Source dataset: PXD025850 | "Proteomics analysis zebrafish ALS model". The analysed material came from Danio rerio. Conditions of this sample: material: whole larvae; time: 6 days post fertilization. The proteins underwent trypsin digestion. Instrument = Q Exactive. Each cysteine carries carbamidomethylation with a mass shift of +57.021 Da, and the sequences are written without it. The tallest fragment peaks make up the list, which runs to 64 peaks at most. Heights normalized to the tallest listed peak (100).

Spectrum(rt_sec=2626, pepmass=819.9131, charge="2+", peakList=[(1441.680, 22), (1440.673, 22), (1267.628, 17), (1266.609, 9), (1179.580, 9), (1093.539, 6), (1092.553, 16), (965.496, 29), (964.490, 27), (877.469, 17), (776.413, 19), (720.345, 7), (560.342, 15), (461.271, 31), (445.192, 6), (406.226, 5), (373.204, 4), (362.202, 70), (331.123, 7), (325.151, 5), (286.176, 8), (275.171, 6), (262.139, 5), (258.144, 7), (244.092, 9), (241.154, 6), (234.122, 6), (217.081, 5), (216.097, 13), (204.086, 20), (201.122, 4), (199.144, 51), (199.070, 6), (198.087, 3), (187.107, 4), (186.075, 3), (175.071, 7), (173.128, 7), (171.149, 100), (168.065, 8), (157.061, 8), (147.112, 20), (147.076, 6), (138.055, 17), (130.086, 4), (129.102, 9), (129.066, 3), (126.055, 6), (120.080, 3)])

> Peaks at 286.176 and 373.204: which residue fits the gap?
Delta = 87.028; match: serine (S) (residue mass 87.032).

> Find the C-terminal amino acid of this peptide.
The residue is lysine (K).

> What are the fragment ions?
  147.112 y1
  275.171 y2
  362.202 y3
  461.271 y4
  560.342 y5
  776.413 y7
  877.469 y8
  964.490 y9
  1092.553 y10
  1179.580 y11
  1266.609 y12
  1440.673 y14
  199.144 b2
  286.176 b3
  373.204 b4
  129.102 y1-H2O
  130.086 y1-NH3
  258.144 y2-NH3
  171.149 a2
  147.076 internal-SS-CO
  157.061 internal-SS-H2O
  175.071 internal-SS
  187.107 internal-VS
  198.087 internal-SQ-H2O
  199.070 internal-SE-H2O
  216.097 internal-SQ
  217.081 internal-SE
  965.496 y9+i
  1441.680 y14+i

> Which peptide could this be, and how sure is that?
VVSSSSQSTSEVVSQK
How sure: 99%

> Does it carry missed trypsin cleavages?
Missed sites: 0.

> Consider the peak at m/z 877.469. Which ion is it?
The ion y8 accounts for m/z 877.469: the last 8 residues (TSEVVSQK), charge 1+.

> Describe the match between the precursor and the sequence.
Computed m/z 819.9127, giving +0.5 ppm error.

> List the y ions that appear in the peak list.
y1, y2, y3, y4, y5, y7, y8, y9, y10, y11, y12 and y14.